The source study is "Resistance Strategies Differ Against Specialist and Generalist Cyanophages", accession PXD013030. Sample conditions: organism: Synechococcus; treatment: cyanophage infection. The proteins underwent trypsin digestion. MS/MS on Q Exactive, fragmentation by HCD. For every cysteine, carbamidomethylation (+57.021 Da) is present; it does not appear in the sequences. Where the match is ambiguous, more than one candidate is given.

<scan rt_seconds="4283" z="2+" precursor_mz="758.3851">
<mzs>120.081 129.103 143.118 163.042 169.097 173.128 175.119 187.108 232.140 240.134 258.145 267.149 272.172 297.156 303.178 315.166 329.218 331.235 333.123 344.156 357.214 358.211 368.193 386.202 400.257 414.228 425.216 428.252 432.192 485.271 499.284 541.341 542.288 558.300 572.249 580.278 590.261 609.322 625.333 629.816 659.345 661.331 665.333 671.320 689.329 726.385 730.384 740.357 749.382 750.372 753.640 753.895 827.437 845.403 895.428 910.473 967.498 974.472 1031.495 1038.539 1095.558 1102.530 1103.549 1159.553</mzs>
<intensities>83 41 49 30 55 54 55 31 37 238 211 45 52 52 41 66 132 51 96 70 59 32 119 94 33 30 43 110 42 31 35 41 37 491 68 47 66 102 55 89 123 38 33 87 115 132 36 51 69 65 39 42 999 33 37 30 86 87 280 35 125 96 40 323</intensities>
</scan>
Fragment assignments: 169.10 is b2-H2O+, 175.12 is y1+, 187.11 is b2+, 232.14 is y2+, 240.13 is b3-H2O+, 258.15 is b3+, 303.18 is y3+, 315.17 is int. SAVG, 329.22 is a4+, 333.12 is int. GAGM[Oxidation], 357.21 is b4+, 485.27 is b6+, 542.29 is b7+, 558.30 is y6+, 580.28 is y13++, 625.33 is b8-CH4SO+, 629.82 is y14++, 659.35 is y7+, 661.33 is a8+, 665.33 is y15++, 671.32 is b8-H2O+, 689.33 is b8+, 726.39 is precursor-CH4SO++, 730.38 is y8+, 749.38 is precursor-H2O++, 827.44 is y9+, 910.47 is y10-CH4SO+, 967.50 is y11-CH4SO+, 974.47 is y10+, 1031.50 is y11+, 1038.54 is y12-CH4SO+, 1095.56 is y13-CH4SO+, 1102.53 is y12+, 1159.55 is y13+
Assignment: VSAVGAGM[Oxidation]PATPGTAGR
Estimated confidence: very high, 99%
Next best: none found
Explained intensity: 73% | Bond coverage: 13 of 16 | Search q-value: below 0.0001 | Precursor neutral mass: 1514.756 Da